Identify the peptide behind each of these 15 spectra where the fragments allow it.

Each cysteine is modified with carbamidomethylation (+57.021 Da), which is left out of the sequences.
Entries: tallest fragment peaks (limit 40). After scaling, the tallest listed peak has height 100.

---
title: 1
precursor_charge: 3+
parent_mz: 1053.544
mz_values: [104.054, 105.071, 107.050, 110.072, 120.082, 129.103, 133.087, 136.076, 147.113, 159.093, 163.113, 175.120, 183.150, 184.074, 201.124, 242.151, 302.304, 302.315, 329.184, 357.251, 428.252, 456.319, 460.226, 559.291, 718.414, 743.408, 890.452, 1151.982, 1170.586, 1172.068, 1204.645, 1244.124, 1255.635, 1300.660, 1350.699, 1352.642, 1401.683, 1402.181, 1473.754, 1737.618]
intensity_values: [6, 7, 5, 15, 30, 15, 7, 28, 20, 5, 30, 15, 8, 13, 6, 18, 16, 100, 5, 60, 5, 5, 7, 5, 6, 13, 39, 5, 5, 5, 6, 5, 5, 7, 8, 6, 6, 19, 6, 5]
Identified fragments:
147.11	y1
357.25	y3
456.32	y4
1473.75	y13
1170.59	y21++
1244.12	y22++
1300.66	y23++
460.23	b4
559.29	b5
1401.68	b25++
129.10	y1-H2O
329.18	SIQ internal
428.25	SIQV internal
104.05	Imm-M
110.07	Imm-H
120.08	Imm-F
136.08	Imm-Y
What it could be:
1) MSIQVLFHATGVTHYSQGNSHLYMVPLK	90%

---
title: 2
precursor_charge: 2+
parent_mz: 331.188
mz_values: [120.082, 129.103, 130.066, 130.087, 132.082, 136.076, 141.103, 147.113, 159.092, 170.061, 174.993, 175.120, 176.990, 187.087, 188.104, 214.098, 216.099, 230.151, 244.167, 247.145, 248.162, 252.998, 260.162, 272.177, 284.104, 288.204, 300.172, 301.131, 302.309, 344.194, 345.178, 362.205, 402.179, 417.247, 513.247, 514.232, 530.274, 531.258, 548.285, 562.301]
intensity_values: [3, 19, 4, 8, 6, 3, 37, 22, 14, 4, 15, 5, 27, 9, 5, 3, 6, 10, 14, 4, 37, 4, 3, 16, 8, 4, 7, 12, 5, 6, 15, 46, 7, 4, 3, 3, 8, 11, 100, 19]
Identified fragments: nothing assigned
What it could be: no reliable match

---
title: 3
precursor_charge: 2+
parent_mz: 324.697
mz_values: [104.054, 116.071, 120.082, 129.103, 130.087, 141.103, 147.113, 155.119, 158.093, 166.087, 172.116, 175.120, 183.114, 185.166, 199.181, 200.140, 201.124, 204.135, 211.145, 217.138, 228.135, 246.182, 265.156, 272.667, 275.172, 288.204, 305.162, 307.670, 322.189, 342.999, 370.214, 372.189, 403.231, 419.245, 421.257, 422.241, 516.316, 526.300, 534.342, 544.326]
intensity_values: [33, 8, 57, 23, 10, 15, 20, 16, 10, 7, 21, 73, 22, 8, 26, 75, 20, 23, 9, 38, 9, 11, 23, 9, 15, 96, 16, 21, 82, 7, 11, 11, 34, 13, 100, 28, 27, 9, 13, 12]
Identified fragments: nothing assigned
What it could be: unidentified

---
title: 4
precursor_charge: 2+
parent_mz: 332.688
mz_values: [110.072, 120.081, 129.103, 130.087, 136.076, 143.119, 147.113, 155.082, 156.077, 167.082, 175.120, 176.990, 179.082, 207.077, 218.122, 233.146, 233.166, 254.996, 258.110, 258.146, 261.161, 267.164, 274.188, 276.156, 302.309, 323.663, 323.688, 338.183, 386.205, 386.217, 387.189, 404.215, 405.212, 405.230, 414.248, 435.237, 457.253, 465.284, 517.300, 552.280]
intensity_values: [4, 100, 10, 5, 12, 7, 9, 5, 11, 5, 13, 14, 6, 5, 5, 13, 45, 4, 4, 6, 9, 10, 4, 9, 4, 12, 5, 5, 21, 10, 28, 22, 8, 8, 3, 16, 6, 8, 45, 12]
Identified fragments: nothing assigned
What it could be: none found

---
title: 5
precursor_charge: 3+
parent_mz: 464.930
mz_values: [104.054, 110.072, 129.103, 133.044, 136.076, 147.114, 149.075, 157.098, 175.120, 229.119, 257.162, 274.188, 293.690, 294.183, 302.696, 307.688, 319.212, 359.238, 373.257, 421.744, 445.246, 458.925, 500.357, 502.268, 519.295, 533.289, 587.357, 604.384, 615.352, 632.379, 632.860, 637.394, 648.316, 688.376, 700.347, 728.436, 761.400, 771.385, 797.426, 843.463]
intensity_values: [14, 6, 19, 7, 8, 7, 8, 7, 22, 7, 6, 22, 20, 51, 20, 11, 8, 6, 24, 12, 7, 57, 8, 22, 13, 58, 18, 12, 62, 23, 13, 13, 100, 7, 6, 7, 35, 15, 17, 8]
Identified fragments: nothing assigned
What it could be: not identified

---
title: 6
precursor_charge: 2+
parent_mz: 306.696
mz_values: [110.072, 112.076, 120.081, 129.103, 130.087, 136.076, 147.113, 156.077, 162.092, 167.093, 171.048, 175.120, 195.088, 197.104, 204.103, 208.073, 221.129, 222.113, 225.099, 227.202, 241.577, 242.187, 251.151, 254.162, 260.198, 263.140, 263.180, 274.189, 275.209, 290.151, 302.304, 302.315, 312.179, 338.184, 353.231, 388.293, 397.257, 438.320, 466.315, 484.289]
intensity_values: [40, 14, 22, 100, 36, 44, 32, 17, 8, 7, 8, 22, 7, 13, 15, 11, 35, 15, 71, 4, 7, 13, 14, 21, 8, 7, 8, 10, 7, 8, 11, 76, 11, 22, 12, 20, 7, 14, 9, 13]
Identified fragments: nothing assigned
What it could be: no reliable match

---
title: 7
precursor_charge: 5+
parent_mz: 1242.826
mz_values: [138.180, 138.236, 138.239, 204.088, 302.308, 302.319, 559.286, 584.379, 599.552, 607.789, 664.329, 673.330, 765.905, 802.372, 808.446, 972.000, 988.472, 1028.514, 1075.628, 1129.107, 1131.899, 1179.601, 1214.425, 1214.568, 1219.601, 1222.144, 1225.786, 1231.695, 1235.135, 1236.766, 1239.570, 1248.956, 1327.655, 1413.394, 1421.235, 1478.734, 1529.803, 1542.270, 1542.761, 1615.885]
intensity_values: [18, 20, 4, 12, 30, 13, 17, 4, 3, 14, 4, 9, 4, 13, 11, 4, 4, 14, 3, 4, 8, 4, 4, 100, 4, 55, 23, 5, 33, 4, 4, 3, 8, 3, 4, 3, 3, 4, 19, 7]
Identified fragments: nothing assigned
What it could be: no confident match

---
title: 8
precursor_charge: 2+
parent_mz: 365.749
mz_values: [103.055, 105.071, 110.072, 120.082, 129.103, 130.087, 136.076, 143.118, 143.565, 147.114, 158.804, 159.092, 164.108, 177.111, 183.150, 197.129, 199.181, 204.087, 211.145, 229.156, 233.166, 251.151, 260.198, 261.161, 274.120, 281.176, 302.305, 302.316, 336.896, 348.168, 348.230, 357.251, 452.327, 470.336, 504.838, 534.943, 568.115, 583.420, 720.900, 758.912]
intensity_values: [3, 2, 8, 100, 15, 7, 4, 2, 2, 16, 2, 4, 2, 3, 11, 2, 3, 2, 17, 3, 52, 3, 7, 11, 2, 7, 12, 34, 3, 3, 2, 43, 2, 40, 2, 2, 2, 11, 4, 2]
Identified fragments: nothing assigned
What it could be: no confident match

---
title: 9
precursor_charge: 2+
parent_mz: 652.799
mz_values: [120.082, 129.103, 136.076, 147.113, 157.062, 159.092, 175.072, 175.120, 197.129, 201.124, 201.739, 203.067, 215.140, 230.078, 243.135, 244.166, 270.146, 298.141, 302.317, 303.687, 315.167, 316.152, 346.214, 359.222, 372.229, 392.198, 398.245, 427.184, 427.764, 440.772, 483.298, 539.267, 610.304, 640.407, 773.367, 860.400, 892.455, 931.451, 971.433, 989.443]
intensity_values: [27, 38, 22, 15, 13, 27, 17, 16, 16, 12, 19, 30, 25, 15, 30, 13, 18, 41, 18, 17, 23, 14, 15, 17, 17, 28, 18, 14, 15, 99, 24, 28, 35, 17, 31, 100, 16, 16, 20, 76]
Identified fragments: nothing assigned
What it could be: no confident match

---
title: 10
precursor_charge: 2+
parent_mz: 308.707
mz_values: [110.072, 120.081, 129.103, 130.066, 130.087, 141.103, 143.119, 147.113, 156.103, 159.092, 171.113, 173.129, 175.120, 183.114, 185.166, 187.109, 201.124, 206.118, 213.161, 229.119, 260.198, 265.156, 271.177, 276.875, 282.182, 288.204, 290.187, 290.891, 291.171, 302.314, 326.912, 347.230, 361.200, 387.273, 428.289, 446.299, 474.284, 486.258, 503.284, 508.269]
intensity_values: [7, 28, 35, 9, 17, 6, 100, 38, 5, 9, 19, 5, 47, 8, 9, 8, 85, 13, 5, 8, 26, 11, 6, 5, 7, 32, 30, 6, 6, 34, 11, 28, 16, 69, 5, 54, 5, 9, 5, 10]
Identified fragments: nothing assigned
What it could be: no confident match

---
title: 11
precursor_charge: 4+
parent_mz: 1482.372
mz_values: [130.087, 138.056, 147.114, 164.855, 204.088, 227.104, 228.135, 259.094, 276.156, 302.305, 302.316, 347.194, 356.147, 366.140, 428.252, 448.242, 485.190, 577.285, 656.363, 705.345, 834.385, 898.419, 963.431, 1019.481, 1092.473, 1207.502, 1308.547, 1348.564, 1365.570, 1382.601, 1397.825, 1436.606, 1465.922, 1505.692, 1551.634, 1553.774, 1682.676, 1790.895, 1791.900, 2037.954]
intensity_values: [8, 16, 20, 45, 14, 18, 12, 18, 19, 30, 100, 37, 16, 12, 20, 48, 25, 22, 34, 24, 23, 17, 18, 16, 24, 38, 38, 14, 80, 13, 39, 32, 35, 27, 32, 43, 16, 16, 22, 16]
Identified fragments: nothing assigned
What it could be: unknown

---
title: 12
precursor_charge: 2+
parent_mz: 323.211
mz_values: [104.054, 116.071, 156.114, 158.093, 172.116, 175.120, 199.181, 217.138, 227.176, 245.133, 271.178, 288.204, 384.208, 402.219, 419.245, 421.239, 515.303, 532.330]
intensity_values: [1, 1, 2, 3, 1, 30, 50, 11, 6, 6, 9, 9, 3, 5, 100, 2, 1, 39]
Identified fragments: nothing assigned
What it could be: unknown

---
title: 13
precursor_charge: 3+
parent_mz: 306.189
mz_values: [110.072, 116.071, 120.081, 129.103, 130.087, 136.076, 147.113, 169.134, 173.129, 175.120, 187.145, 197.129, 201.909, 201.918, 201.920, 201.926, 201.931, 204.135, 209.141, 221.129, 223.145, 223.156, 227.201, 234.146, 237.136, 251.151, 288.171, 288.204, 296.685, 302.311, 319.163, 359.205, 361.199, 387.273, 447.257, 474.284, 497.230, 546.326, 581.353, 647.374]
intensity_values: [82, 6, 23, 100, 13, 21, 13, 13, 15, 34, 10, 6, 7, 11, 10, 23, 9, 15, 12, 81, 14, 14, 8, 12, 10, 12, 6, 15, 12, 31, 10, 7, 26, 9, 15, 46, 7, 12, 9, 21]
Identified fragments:
147.11	y1
204.14	y2
319.16	y3
447.26	y4
546.33	y5
647.37	y6
130.09	y1-NH3
129.10	a2
What it could be:
1) GVITVKDGK	98%

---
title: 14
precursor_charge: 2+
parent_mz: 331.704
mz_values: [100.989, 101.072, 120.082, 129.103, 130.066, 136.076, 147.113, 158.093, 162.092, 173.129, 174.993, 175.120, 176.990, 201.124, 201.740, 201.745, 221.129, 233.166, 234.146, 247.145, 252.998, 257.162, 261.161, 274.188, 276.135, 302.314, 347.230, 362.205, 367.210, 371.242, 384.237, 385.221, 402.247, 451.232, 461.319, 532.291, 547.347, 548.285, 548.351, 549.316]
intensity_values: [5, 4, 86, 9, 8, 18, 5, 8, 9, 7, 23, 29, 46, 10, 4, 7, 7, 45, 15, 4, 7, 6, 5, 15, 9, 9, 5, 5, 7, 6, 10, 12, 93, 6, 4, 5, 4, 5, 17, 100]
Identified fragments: nothing assigned
What it could be: unknown

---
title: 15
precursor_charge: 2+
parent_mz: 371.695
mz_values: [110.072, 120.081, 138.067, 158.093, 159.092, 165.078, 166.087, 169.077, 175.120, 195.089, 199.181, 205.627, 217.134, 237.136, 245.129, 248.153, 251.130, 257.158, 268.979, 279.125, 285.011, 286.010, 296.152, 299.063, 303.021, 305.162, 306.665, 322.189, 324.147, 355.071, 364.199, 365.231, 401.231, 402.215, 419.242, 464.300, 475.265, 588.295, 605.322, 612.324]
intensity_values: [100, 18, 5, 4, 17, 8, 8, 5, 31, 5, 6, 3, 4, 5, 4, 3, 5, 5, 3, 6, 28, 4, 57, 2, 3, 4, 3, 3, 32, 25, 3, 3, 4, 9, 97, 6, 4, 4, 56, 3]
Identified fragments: nothing assigned
What it could be: unknown

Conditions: The sample was obtained from Bos taurus. Conditions of this sample: material: in vitro matured oocytes (pool of 200). The digest was prepared with trypsin. The data come from Q Exactive.